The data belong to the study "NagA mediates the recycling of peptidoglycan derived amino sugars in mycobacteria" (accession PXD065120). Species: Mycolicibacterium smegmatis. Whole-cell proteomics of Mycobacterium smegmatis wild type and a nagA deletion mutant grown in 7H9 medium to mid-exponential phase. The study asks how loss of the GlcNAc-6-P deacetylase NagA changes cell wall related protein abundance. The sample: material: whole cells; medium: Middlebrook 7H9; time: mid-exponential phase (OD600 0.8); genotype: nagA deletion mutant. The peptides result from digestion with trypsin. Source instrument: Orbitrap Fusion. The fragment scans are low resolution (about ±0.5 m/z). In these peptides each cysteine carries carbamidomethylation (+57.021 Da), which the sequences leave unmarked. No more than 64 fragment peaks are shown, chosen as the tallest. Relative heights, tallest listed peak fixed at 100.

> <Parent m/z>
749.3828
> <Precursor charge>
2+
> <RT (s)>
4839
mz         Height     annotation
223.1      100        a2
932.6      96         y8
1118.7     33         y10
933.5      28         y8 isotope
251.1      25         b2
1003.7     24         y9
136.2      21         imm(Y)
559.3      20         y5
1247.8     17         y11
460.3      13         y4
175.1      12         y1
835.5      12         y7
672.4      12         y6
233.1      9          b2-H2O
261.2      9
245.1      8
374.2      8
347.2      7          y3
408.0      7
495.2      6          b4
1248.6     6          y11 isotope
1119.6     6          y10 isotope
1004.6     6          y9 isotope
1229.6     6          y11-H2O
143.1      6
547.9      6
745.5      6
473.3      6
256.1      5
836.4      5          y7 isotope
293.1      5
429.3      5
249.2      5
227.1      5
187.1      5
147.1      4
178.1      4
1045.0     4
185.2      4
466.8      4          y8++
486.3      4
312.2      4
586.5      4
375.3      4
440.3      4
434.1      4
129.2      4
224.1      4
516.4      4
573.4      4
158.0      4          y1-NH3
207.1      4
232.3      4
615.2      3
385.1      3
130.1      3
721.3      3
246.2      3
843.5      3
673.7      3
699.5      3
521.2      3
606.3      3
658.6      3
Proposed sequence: SYEDAPYLVLATR
Assignment confidence: 0.99
PTMs: none
Calculated mass: 1496.7511 Da
Error: -0.0 ppm
Backbone bonds with an ion: 10 of 12
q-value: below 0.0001
Protein's organism: Mycolicibacterium smegmatis
Stretches of unproven order: S1-Y2, A11-T12